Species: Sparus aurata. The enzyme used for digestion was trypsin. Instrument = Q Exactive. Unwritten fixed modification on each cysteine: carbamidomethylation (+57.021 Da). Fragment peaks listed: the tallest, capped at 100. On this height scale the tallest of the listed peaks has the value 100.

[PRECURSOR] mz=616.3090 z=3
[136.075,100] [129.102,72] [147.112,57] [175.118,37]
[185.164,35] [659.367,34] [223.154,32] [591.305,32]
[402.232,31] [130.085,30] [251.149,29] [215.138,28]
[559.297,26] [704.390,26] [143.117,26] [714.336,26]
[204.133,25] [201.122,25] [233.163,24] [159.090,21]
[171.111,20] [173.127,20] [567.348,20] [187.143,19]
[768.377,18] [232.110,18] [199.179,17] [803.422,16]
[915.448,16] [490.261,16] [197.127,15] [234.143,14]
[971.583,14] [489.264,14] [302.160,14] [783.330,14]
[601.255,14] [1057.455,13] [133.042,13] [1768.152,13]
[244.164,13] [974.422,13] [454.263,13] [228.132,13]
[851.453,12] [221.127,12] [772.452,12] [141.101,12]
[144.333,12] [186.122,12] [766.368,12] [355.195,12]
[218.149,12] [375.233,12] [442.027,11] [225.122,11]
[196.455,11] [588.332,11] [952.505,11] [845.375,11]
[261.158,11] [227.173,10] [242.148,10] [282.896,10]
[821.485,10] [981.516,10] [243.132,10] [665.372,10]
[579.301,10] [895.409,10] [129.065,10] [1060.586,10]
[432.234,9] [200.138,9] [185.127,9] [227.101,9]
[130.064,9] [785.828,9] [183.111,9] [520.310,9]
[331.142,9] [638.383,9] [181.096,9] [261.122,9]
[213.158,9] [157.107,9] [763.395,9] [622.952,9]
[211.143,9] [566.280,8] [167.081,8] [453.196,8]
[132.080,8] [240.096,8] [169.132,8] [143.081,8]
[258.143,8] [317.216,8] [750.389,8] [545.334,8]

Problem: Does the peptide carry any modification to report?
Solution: No modification to report.

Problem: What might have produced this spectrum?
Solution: GREEELMETLAELQAK
Probability: 99%

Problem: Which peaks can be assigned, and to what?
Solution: 147.112 (y1) | 218.149 (y2) | 588.332 (y5) | 659.367 (y6) | 772.452 (y7) | 601.255 (b5) | 714.336 (b6) | 845.375 (b7) | 974.422 (b8) | 129.102 (y1-H2O) | 130.085 (y1-NH3) | 200.138 (y2-H2O) | 201.122 (y2-NH3) | 1057.455 (b9-H2O)

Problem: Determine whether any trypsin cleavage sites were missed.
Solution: 1, located after R2.

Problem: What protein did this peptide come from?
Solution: Retinoic acid induced 14 (rai14, A0A671Y1D2), residues 507 to 522.

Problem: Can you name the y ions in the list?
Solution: y1, y2, y5, y6 and y7.